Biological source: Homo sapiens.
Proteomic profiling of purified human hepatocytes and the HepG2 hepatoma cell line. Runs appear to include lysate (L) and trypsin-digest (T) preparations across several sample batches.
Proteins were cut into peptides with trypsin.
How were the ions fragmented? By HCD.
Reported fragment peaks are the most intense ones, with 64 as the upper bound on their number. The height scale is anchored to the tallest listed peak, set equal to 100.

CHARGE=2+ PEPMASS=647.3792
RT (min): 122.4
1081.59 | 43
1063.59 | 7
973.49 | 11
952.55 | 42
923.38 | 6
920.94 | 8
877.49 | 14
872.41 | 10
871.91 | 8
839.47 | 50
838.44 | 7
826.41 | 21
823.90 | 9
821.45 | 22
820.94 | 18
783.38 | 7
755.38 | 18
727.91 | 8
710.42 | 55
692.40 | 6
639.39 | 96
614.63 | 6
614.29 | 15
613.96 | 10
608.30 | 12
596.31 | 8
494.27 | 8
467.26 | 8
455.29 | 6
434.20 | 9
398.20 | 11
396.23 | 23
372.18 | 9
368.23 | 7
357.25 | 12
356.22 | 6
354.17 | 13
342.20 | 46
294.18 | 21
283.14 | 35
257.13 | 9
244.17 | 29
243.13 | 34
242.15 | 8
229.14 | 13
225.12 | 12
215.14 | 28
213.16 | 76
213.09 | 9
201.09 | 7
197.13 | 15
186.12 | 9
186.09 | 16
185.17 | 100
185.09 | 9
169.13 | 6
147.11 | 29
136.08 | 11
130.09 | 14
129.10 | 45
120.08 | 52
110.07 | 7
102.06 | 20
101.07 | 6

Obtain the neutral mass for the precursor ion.
Applying (m/z − 1.00728) × 2 yields 1292.744 Da.

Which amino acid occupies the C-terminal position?
Lysine, i.e. K.

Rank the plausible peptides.
VLELEAPGQLPK - 99%

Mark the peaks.
immonium Q 101.07 | immonium E 102.06 | y1-H2O 129.10 | y1-NH3 130.09 | y1 147.11 | a2 185.17 | internal GQ 186.09 | internal EA 201.09 | b2 213.16 | internal LE-CO 215.14 | internal LE-H2O 225.12 | internal QL 242.15 | internal LE 243.13 | y2 244.17 | internal PGQ 283.14 | b3 342.20 | internal ELE-H2O 354.17 | internal LEL 356.22 | y3 357.25 | internal ELE 372.18 | internal PGQL 396.23 | b4 455.29 | y6 639.39 | y7 710.42 | y8 839.47 | y9 952.55 | y10-H2O 1063.59 | y10 1081.59

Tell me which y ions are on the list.
y1, y2, y3, y6, y7, y8, y9 and y10.

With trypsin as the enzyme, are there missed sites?
No missed sites.

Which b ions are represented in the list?
b2, b3 and b4.

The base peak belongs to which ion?
The peak at m/z 185.17 belongs to a2, i.e. the first 2 residues (VL), charge 1+, minus CO.